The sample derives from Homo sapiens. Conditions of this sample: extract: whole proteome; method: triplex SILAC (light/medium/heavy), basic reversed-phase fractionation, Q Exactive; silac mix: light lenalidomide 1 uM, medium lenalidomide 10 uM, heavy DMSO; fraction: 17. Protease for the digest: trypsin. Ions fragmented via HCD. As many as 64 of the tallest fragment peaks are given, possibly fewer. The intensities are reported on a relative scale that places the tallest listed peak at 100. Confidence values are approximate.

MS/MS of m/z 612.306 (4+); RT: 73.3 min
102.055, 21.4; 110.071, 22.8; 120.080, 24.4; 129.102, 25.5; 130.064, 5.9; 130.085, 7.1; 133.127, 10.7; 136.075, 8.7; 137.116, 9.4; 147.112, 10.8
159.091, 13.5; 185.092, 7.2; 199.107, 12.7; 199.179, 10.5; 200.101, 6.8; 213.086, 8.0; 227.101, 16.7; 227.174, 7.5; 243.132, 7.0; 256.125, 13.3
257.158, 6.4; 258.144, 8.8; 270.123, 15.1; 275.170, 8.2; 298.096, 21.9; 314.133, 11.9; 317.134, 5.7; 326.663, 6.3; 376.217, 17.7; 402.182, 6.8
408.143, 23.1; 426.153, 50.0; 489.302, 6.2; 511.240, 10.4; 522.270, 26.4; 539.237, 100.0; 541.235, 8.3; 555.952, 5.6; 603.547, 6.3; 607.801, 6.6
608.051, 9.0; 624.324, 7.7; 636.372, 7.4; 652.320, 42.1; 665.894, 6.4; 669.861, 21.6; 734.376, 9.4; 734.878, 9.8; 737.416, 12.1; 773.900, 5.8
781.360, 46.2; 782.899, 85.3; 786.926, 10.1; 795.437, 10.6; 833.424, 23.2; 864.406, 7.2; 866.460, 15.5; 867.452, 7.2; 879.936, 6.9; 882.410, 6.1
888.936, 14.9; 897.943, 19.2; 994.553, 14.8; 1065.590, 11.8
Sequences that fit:
  HC(+57.02)QLLETPESWAKETFLTQK, probability 99%
Modified residues: carbamidomethylation on C2; Intensity explained: 85%; Cleavages seen: 16 of 19
Peak labels: {"102.055": "imm. E", "110.071": "imm. H", "120.080": "imm. F", "129.102": "y1-18", "130.085": "y1-17", "147.112": "y1", "159.091": "imm. W", "199.107": "TP internal", "199.179": "LL-28 internal", "227.101": "PE internal", "227.174": "LL internal", "243.132": "LE internal", "257.158": "y2-18", "258.144": "y2-17", "270.123": "b4(2+)", "275.170": "y2", "298.096": "b2", "314.133": "PES internal", "326.663": "b5(2+)", "376.217": "y3", "402.182": "C(+57.02)QL internal", "408.143": "b3-18", "426.153": "b3", "489.302": "y4", "511.240": "a4", "522.270": "y13(3+)", "539.237": "b4", "555.952": "y14(3+)", "607.801": "precursor-18(4+)", "608.051": "precursor-17(4+)", "624.324": "a5", "636.372": "y5", "652.320": "b5", "734.376": "y12(2+)", "734.878": "y12(2+)+i", "737.416": "y6", "773.900": "y13-18(2+)", "781.360": "b6", "782.899": "y13(2+)", "833.424": "y14(2+)", "864.406": "b7-18", "866.460": "y7", "882.410": "b7", "888.936": "y15-18(2+)", "897.943": "y15(2+)", "994.553": "y8", "1065.590": "y9"}